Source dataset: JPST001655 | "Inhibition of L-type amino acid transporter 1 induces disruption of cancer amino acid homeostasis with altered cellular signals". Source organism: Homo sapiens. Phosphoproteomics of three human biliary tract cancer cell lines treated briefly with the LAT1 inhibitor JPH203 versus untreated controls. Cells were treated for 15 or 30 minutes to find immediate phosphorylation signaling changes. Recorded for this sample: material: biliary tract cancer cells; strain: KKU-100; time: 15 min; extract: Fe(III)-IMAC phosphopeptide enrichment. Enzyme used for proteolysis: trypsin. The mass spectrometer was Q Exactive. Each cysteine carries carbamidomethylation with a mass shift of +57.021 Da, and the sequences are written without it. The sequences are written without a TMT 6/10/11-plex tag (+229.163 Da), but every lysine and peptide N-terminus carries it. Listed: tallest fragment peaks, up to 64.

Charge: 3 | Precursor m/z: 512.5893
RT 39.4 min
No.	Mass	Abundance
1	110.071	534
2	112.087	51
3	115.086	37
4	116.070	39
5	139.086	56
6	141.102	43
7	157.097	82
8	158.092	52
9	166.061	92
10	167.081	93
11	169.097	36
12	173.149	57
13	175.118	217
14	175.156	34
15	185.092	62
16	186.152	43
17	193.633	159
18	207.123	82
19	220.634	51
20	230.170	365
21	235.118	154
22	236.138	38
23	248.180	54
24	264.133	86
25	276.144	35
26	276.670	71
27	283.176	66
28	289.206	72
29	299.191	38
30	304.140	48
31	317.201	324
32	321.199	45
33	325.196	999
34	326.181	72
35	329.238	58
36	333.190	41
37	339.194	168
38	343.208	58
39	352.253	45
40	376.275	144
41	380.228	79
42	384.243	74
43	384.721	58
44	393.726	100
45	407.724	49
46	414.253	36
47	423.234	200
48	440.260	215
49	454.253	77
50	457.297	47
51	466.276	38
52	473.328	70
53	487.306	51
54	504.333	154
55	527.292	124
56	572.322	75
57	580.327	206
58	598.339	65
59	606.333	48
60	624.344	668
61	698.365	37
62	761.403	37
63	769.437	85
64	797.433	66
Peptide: SPPS[Phospho]PHPSPPAR
Confidence in the match: 0.99
Alternative assignments: none close
Elemental formula: C62[13C]4H104N18[15N]O21P
Calculated monoisotopic mass: 1534.7496 Da
Precursor error: -2.3 ppm
Matched intensity: 59%
Bond coverage: 8 of 11
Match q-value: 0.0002
Protein: Centlein (CNTLN, Q9NXG0)
Position in protein: 5-16
Organism: Homo sapiens
Measured neutral mass: 1534.746 Da
Peak labels:
immonium H	110.071
immonium R-NH3	112.087
y1-NH3	158.092
y1	175.118
y4 2+	220.634
intact tag	230.170
a1	289.206
b1	317.201
y3-H2O	325.196
y3-NH3	326.181
y3	343.208
b6-H3PO4 2+	407.724
b2	414.253
y4-NH3	423.234
y4	440.260
y5	527.292
b4-H3PO4	580.327
y6-H2O	606.333
y6	624.344
y7	761.403